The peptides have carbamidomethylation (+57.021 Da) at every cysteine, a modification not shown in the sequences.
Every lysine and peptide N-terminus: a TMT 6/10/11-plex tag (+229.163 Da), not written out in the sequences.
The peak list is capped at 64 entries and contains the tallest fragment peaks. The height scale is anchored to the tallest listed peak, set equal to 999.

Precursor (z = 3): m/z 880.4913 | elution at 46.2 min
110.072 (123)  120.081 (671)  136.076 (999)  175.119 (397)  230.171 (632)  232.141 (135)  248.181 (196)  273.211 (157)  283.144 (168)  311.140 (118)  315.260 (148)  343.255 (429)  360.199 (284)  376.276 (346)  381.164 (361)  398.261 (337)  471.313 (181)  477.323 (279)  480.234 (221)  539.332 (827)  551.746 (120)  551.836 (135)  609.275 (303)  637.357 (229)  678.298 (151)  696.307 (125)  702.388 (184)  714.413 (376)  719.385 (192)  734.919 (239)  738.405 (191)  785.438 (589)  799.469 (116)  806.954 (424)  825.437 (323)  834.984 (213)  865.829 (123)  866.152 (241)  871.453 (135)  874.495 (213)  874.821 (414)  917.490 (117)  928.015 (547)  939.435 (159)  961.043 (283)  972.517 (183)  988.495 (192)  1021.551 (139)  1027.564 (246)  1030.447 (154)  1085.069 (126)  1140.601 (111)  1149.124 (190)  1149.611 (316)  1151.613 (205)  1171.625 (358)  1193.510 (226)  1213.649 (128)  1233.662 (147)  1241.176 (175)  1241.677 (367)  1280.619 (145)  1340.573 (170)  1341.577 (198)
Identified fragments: 175.12 y(1), 719.39 y(6), 360.20 y(6)^2+, 1171.63 y(10), 806.95 y(14)^2+, 928.02 y(16)^2+, 1085.07 y(19)^2+, 343.26 b(1), 471.31 b(2), 785.44 b(5), 1027.56 b(7), 734.92 b(11)^2+, 961.04 b(15)^2+, 1140.60 y(20)-17^2+, 315.26 a(1), 874.82 precursor-17^3+, 136.08 Imm-Y, 230.17 whole tag
Interpretation: LQQADIEATLRPNLQPLGNYR
Confidence: 90%
Mods: only the fixed ones
Calculated monoisotopic mass: 2638.4394 Da
Precursor mass error: +4.8 ppm
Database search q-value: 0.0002

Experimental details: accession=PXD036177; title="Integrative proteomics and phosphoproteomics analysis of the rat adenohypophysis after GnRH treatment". Taxon: Rattus norvegicus. Conditions of this sample: material: adenohypophysis; multiplexed conditions: negative control and GnRH (gonadorelin) treated. Digestion enzyme: trypsin. Instrument: Q Exactive HF (fragmentation by HCD).